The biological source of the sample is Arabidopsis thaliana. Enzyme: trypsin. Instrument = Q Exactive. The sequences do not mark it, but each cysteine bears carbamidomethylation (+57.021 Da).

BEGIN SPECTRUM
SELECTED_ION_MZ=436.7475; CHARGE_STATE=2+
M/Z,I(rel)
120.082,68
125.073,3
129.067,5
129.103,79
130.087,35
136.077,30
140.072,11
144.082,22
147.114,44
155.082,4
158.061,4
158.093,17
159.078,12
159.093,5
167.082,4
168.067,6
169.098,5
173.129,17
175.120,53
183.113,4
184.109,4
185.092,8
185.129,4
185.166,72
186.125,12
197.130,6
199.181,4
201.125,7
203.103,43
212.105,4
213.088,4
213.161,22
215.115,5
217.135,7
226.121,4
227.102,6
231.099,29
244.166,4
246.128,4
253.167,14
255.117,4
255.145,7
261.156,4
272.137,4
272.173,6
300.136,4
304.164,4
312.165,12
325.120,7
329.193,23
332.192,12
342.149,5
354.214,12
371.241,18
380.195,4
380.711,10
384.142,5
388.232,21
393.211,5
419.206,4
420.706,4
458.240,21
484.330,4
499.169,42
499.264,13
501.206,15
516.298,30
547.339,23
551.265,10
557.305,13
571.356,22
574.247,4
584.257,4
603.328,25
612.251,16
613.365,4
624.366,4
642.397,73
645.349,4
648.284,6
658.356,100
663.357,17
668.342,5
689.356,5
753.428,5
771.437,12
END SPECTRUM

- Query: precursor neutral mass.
  871.480 Da, calculated as (m/z − 1.00728) × 2.

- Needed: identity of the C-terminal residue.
  Arginine [R].

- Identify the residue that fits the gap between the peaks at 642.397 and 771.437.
  Delta = 129.040; match: glutamate (E) (residue mass 129.043).

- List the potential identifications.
  TEASLPVR (confidence 99%)

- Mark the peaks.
  m/z 642.397: y(6)
m/z 175.120: y(1)
m/z 203.103: a(2)
m/z 231.099: b(2)
m/z 571.356: y(5)
m/z 371.241: y(3)
m/z 158.093: y(1)-17
m/z 354.214: y(3)-17
m/z 771.437: y(7)
m/z 753.428: y(7)-18
m/z 484.330: y(4)
m/z 213.088: b(2)-18

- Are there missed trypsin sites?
  No missed cleavages.